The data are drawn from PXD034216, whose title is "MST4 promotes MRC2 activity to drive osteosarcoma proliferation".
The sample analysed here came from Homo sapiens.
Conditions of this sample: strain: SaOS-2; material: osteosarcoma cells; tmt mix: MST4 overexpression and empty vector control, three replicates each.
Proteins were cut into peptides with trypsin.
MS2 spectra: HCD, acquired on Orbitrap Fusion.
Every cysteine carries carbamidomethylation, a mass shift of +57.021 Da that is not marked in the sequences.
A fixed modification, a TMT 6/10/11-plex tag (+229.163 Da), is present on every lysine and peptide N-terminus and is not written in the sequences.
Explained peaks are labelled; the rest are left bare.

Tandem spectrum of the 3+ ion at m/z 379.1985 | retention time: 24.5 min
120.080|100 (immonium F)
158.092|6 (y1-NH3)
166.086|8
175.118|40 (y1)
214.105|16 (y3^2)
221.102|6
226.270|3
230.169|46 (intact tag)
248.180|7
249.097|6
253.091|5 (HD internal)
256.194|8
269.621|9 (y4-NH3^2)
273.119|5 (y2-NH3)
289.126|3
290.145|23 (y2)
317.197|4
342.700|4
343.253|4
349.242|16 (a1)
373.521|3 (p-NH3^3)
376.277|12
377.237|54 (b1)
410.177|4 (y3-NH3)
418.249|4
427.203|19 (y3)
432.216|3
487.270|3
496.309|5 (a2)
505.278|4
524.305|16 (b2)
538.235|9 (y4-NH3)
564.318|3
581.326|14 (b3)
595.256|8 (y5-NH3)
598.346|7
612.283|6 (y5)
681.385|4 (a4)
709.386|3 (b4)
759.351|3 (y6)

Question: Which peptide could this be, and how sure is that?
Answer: FFGQHDR
Assignment confidence: 99%